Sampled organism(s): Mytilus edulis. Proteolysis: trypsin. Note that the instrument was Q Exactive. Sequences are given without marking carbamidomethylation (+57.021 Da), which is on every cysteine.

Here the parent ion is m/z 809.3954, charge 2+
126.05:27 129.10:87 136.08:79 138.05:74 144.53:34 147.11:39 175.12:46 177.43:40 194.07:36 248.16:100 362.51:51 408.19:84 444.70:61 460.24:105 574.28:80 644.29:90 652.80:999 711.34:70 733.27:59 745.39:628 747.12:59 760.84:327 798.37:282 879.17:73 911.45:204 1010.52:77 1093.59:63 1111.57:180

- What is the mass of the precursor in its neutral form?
  1616.776 Da, which is the difference m/z − 1.00728 multiplied by 2.

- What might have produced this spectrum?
  ASGGYATVISHNPDTK, probability 99%

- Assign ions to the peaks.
  798.37 -> y7 | 911.45 -> y8 | 1111.57 -> y10 | 460.24 -> y4 | 248.16 -> y2 | 129.10 -> y1-H2O | 574.28 -> y5 | 136.08 -> imm(Y) | 1010.52 -> y9 | 711.34 -> y6 | 147.11 -> y1

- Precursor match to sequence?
  The calculated m/z is 809.3970, so the error is -2.0 ppm.

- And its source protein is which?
  Large ribosomal subunit protein uL2 (MEDL_49467, A0A8S3TTY1), residues 154 to 169.

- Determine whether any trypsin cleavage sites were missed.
  No site was missed.